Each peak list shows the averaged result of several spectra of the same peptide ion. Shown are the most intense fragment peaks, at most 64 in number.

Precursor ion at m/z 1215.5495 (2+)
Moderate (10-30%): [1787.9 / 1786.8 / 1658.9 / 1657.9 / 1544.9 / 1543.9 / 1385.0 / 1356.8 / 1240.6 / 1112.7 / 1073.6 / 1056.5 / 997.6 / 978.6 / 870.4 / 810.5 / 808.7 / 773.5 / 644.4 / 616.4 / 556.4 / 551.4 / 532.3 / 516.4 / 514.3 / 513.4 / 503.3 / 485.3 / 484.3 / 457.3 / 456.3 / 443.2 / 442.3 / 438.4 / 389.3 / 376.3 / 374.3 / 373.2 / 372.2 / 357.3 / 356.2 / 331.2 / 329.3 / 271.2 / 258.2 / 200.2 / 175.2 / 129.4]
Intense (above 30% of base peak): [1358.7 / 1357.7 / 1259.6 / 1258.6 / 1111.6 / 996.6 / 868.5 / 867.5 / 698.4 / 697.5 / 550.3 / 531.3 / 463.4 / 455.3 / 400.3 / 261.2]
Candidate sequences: {"AAQEMIENWVFDEGLFSSDGGK": "99%"}
PTMs: none; Chemical formula: C107H156N26O37S; Share of listed intensity explained: 71%; Bonds covered: 17 of 21
Peaks accounted for: y3 (261.2); y4 (376.3); y5 (463.4); y6 (550.3); y7 (697.5); y8 (810.5); y9 (867.5); y10 (996.6); y11 (1111.6); y11++ (556.4); y12 (1258.6); y13 (1357.7); y14 (1543.9); y15 (1657.9); y16 (1786.8); b3 (271.2); b4 (400.3); b5 (531.3); b6 (644.4); b7 (773.5); b9 (1073.6); y10-H2O (978.6); y12-H2O (1240.6); b5-H2O (513.4); b8-NH3 (870.4); b9-NH3 (1056.5); a4 (372.2); a5 (503.3); a6 (616.4); y6 isotope (551.4); y7 isotope (698.4); y9 isotope (868.5); y10 isotope (997.6); y11 isotope (1112.7); y12 isotope (1259.6); y13 isotope (1358.7); y14 isotope (1544.9); y15 isotope (1658.9); y16 isotope (1787.9)

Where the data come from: The sample was obtained from Zea mays. Fragmentation was done with HCD. Fragment m/z values are accurate only to about 0.5.